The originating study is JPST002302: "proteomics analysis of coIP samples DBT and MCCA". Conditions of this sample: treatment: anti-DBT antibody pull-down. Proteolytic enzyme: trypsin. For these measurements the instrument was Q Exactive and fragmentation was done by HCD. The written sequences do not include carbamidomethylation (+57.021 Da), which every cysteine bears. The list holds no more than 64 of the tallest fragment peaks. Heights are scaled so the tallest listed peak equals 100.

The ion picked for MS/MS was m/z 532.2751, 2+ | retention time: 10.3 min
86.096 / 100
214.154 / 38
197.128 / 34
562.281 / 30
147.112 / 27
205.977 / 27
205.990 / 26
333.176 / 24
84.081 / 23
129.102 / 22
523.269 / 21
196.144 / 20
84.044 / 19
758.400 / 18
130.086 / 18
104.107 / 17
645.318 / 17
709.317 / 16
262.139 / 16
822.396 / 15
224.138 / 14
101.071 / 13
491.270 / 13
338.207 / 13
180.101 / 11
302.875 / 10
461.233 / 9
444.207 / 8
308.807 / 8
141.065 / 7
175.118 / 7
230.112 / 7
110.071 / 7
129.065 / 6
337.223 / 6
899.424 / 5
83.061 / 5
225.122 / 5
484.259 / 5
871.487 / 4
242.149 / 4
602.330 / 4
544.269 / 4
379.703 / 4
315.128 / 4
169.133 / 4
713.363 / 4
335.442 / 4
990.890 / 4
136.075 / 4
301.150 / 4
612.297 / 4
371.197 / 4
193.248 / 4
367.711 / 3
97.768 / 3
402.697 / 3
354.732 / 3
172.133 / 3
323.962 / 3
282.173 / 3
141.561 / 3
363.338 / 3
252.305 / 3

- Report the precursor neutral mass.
  1062.536 Da. Working: subtract the proton mass 1.00728 from the m/z, then multiply by 2.

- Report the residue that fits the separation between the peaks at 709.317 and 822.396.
  Gap of 113.079 observed, consistent with residue mass 113.084 for leucine or isoleucine (L/I).

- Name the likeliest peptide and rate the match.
  1. QLLM(ox)TQADK, probability 99%

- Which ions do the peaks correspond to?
  84.04 is imm(Q-NH3), 84.08 is imm(K-NH3), 86.10 is imm(L/I), 101.07 is a1+, 129.10 is y1-H2O+, 130.09 is y1-NH3+, 147.11 is y1+, 214.15 is a2+, 224.14 is b2-H2O+, 225.12 is b2-NH3+, 230.11 is internal TQ, 242.15 is b2+, 262.14 is y2+, 301.15 is internal TQA, 315.13 is internal QAD, 333.18 is y3+, 337.22 is b3-H2O+, 338.21 is b3-NH3+, 402.70 is y7-H2O++, 444.21 is y4-NH3+, 461.23 is y4+, 484.26 is b4-H2O+, 523.27 is precursor-H2O++, 544.27 is y5-H2O+, 562.28 is y5+, 645.32 is y6-CH4SO+, 709.32 is y6+, 713.36 is b6-H2O+, 758.40 is y7-CH4SO+, 822.40 is y7+, 871.49 is y8-CH4SO+, 899.42 is b8-H2O+

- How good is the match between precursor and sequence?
  Expected m/z 532.2762; deviation -2.2 ppm.